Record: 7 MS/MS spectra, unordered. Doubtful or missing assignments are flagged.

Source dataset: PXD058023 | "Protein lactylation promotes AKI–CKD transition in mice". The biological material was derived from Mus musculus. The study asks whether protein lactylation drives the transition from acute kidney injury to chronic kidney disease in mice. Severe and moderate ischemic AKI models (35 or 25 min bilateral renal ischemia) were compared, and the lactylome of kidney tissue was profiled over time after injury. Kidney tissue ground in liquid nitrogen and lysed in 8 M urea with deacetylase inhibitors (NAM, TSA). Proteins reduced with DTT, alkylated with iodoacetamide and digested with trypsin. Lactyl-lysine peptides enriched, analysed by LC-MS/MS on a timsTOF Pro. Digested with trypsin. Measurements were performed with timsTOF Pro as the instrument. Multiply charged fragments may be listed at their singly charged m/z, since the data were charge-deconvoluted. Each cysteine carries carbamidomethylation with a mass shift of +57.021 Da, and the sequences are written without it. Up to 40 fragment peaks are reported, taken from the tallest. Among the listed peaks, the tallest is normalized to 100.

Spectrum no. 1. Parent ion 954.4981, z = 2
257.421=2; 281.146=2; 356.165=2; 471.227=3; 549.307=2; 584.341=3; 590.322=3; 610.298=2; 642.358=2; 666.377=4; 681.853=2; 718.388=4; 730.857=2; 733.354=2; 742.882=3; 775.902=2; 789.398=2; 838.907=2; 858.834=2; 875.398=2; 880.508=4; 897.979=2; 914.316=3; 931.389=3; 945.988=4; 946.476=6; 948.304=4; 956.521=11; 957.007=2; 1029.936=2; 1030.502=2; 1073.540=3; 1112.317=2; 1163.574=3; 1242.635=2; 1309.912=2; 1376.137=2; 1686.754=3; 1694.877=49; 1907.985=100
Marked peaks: none made
Best match: unknown

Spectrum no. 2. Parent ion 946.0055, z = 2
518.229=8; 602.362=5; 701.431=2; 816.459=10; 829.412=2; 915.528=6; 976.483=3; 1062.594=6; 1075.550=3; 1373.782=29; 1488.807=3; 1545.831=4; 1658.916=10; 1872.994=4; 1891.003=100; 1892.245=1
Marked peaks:
602.362 → y(5)
701.431 → y(6) +V
816.459 → y(7) +D
915.528 → y(8) +V
1062.594 → y(9) +F
1373.782 → y(11) +PK(hib)
1488.807 → y(12) +D
1545.831 → y(13) +G
1658.916 → y(14) +L
518.229 → b(5)
829.412 → b(7) +PK(hib)
976.483 → b(8) +F
1075.550 → b(9) +V
1891.003 → precursor
Best match: TMLGDPK(hib)FVDVSQVIR (90%)
PTMs: hydroxyisobutyrylation on K7; Precursor error: +2.3 ppm; Order not fixed by the main ion series: T1-M2, P6-K7, S12-R16

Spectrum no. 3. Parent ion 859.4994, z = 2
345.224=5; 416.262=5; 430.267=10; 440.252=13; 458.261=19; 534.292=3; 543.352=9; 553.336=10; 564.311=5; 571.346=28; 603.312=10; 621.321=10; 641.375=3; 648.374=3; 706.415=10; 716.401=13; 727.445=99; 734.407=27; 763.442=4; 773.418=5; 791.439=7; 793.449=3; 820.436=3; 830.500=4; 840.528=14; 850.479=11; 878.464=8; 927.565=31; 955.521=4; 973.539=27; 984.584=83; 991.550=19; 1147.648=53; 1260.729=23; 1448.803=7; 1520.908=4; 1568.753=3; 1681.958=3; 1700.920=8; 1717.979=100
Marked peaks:
345.224 → y(3) +AVR
416.262 → y(4) +A
727.445 → y(6) +PK(hib)
840.528 → y(7) +I
927.565 → y(8) +S
984.584 → y(9) +G
1147.648 → y(10) +Y
1260.729 → y(11) +L
458.261 → b(5)
571.346 → b(6) +L
734.407 → b(7) +Y
791.439 → b(8) +G
878.464 → b(9) +S
991.550 → b(10) +I
440.252 → b(5)-H2O
553.336 → b(6)-H2O
716.401 → b(7)-H2O
773.418 → b(8)-H2O
973.539 → b(10)-H2O
763.442 → b(15)-H2O 2+
430.267 → a(5)
543.352 → a(6)
706.415 → a(7)
1717.979 → precursor
Best match: GLSSLLYGSIPK(hib)AAVR (90%)
PTMs: hydroxyisobutyrylation on K12; Precursor error: +4.0 ppm; Order not fixed by the main ion series: G1-L5, P11-K12, A14-R16

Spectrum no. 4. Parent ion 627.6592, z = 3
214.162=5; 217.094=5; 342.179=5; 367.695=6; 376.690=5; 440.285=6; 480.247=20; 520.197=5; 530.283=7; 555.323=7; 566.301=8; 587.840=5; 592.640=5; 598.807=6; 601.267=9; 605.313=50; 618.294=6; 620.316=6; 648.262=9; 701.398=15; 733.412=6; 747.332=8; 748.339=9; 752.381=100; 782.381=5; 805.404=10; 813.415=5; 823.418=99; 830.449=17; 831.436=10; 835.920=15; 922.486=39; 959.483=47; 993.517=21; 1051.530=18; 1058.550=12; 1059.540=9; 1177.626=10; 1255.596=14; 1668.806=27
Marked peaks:
605.313 → y(4)
752.381 → y(5) +F
823.418 → y(6) +A
922.486 → y(7) +V
1051.530 → y(8) +E
1668.806 → y(14)
440.285 → b(5)
701.398 → b(7) +NF
959.483 → b(9) +EE
1058.550 → b(10) +V
805.404 → y(6)-H2O
813.415 → b(8)-NH3
342.179 → int. VGAN
Best match: VLVGANFEEVAFDEK(hib)K (85%) or VLVGANFEEVAFDEKK(hib) (5%)
The fragments leave the site open.
PTMs: hydroxyisobutyrylation on K15; Precursor error: -0.5 ppm; Order not fixed by the main ion series: V1-L2, V3-A5, N6-F7, D13-K16

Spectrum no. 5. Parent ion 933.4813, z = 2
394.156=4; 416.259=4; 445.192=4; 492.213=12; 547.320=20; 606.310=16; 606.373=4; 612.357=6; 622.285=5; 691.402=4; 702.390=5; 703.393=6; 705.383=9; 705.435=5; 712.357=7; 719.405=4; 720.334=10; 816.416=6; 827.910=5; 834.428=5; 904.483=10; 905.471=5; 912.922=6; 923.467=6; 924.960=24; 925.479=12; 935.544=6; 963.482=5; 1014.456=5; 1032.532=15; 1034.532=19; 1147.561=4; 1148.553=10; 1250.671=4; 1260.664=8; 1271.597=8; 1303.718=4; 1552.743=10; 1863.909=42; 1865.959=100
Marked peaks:
547.320 → y(4)
705.383 → y(6) +SA
834.428 → y(7) +E
1147.561 → y(10) +NAQ
1260.664 → y(11) +L
712.357 → y(12) 2+ +Y
1552.743 → y(13) +E
606.310 → b(5)
719.405 → b(6) +L
904.483 → b(8) +NA
1032.532 → b(9) +Q
816.416 → b(7)-NH3
691.402 → a(6)
924.960 → precursor-NH3 2+
1865.959 → precursor
394.156 → int. TEY
Best match: VITEYLNAQESAK(hib)SAR (80%)

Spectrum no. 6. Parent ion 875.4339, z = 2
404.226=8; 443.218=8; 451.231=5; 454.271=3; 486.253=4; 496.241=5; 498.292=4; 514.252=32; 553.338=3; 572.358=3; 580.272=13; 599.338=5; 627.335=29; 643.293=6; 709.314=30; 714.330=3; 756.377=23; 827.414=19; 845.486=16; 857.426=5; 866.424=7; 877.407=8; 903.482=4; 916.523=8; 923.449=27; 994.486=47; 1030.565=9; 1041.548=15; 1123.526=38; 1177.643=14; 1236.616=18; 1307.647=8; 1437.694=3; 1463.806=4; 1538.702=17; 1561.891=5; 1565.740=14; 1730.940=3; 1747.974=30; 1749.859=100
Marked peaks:
451.231 → y(3) +FER
580.272 → y(4) +E
709.314 → y(5) +E
923.449 → y(6) +K(hib)
994.486 → y(7) +A
1123.526 → y(8) +E
1236.616 → y(9) +L
1307.647 → y(10) +A
1565.740 → y(12) +EE
443.218 → b(4)
514.252 → b(5) +A
627.335 → b(6) +L
756.377 → b(7) +E
827.414 → b(8) +A
1041.548 → b(9) +K(hib)
496.241 → b(5)-H2O
599.338 → a(6)
866.424 → precursor-H2O 2+
1749.859 → precursor
Best match: ALEEALEAK(hib)EEFER (90%)
PTMs: hydroxyisobutyrylation on K9; Precursor error: +3.6 ppm; Order not fixed by the main ion series: A1-L2, F12-R14

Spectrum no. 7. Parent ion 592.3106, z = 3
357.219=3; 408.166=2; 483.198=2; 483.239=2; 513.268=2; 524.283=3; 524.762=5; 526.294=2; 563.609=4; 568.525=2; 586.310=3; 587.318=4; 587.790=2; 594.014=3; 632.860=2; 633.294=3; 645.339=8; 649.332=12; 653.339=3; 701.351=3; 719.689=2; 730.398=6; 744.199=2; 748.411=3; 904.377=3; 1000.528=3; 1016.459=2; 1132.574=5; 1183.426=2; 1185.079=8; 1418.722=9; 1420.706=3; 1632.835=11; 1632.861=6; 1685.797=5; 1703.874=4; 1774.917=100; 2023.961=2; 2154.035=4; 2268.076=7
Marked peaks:
649.332 → y(5)
748.411 → y(6) +V
524.762 → y(8) 2+ +HY
645.339 → y(10) 2+ +LQ
1418.722 → y(11) +E
1632.835 → y(12) +K(hib)
1703.874 → y(13) +A
357.219 → b(3) +AAK(hib)
730.398 → y(6)-H2O
701.351 → y(11)-NH3 2+
586.310 → precursor-H2O 3+
1774.917 → precursor
Best match: AAK(hib)ELQHYVTMELR (90%)
PTMs: hydroxyisobutyrylation on K3; Precursor error: +0.9 ppm; Order not fixed by the main ion series: L5-Q6, H7-Y8, T10-R14